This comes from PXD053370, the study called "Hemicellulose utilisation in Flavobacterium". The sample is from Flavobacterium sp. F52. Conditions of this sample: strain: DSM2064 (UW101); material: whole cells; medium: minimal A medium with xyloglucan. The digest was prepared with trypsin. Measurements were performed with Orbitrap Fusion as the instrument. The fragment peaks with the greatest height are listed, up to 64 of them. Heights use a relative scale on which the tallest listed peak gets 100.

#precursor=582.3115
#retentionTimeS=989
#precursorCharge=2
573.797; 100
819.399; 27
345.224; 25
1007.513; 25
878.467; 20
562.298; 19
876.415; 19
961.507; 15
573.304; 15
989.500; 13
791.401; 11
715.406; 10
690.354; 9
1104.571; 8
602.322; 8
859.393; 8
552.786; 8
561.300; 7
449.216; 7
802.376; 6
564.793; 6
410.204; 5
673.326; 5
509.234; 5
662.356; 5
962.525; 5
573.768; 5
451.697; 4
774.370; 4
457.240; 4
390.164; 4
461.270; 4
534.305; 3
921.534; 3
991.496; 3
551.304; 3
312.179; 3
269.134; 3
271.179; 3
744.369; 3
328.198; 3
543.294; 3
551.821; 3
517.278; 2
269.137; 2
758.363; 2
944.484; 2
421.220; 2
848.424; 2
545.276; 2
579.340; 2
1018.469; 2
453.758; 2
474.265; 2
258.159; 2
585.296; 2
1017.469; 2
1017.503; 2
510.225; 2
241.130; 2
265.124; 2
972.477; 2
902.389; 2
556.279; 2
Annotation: 258.159 is a2; 271.179 is y2-NH3; 328.198 is y3-NH3; 345.224 is y3; 410.204 is b6^2; 421.220 is a3; 449.216 is b3; 457.240 is y4-NH3; 474.265 is y4; 534.305 is a4; 545.276 is b4-NH3; 562.298 is b4; 573.304 is precursor-H2O^2; 573.797 is precursor-NH3^2; 585.296 is y5-NH3; 602.322 is y5; 662.356 is a5; 673.326 is b5-NH3; 690.354 is b5; 715.406 is y6; 791.401 is a6; 802.376 is b6-NH3; 819.399 is b6; 848.424 is a7; 859.393 is b7-NH3; 876.415 is b7; 878.467 is y7; 961.507 is a8; 972.477 is b8-NH3; 989.500 is b8; 1007.513 is y8
Interpretation: REYIQEGLR
Confidence in the match: very strong, 99%
Molecular formula: C50H82N16O16
Monoisotopic mass: 1162.6095 Da
Backbone bonds with an ion: 8 of 8
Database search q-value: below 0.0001